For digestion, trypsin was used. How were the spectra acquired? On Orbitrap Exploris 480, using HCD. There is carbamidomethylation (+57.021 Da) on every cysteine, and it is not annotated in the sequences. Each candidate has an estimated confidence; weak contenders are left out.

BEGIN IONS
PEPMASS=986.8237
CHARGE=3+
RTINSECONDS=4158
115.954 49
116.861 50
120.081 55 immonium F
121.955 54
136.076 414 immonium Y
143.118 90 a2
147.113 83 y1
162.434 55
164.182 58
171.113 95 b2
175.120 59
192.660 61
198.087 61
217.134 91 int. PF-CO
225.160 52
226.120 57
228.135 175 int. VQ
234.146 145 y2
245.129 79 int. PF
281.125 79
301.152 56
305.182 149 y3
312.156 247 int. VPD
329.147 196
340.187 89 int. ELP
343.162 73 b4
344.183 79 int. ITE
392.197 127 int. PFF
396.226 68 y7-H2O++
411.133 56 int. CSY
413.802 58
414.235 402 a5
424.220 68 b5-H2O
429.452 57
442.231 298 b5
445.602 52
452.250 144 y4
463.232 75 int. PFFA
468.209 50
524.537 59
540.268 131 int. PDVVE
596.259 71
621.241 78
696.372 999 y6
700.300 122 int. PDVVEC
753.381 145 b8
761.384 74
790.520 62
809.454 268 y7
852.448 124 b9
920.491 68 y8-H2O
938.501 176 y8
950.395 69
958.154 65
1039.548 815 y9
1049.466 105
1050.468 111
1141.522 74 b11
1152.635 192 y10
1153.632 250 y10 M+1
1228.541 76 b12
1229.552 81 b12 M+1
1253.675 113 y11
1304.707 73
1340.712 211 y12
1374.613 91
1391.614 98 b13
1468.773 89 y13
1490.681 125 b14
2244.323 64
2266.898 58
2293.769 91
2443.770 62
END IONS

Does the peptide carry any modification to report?
Yes, record deamidation on N3.

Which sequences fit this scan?
GLN[+0.9840]GVPDVVECSYVQSTITELPFFASK (very likely)

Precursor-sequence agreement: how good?
Taking 986.8196 as the calculated m/z, the error equals +4.2 ppm.

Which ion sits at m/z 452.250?
The ion observed at m/z 452.250 is y4. It represents the last 4 residues (FASK), charge 1+.

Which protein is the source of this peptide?
Malate dehydrogenase, mitochondrial (MDH, Q43744, Brassica napus), residues 270 to 296; the same sequence is also encoded elsewhere (other genes: 8).